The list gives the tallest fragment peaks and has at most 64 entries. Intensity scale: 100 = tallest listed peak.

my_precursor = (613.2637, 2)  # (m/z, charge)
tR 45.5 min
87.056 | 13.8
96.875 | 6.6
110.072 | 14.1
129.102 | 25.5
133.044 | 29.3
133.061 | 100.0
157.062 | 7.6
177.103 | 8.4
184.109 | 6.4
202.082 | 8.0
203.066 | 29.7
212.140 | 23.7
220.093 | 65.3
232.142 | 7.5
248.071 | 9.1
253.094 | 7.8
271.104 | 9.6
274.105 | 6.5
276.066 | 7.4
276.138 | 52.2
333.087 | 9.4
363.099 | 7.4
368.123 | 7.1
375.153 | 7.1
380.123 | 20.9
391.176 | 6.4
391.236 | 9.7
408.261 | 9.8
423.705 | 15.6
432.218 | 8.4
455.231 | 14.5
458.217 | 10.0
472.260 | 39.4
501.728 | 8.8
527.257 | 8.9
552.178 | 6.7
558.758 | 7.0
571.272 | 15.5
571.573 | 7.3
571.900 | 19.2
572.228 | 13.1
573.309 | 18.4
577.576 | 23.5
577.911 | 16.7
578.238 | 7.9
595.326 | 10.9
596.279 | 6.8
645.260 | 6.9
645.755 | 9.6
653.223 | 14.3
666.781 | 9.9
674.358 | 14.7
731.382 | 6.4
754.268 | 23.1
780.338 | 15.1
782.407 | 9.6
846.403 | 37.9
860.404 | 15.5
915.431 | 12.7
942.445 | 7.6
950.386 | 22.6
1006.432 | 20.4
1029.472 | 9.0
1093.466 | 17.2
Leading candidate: KM[Oxidation]PVTTGDC[Carbamidomethyl]SN (high, 99%)
Mods: oxidation on M2 and carbamidomethylation on C9
Elemental formula: C47H80N14O20S2
Explained intensity: 67%
Precursor neutral mass: 1224.513 Da
Cleavage: one end was not made by the enzyme
Order taken from the database: K1-M2, P3-V4
Peak labels: {"y1": 133.06, "y2": 220.09, "y3": 380.12, "y5": 552.18, "y6": 653.22, "y7": 754.27, "y9": 950.39, "b2": 276.14, "b4": 472.26, "b5": 573.31, "b6": 674.36, "b7": 731.38, "b8": 846.40, "b8(2+)": 423.71, "b9": 1006.43, "b10": 1093.47, "y2-H2O": 202.08, "y2-NH3": 203.07, "y3-NH3": 363.10, "b2-CH4SO": 212.14, "b4-CH4SO": 408.26, "b4-NH3": 455.23, "b8-CH4SO": 782.41, "b10-CH4SO": 1029.47, "int(C[Carbamidomethyl]S)": 248.07, "int(TGD)": 274.11, "int(DC[Carbamidomethyl])": 276.07, "int(GDC[Carbamidomethyl])": 333.09, "int(TTGD)": 375.15, "int(PVTTGD)": 571.27, "immonium N": 87.06, "immonium C(cam)": 133.04}

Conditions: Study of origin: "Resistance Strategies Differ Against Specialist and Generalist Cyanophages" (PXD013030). Recorded for this sample: organism: Synechococcus; treatment: cyanophage infection. The enzyme used for digestion was trypsin. Measured on Q Exactive (HCD).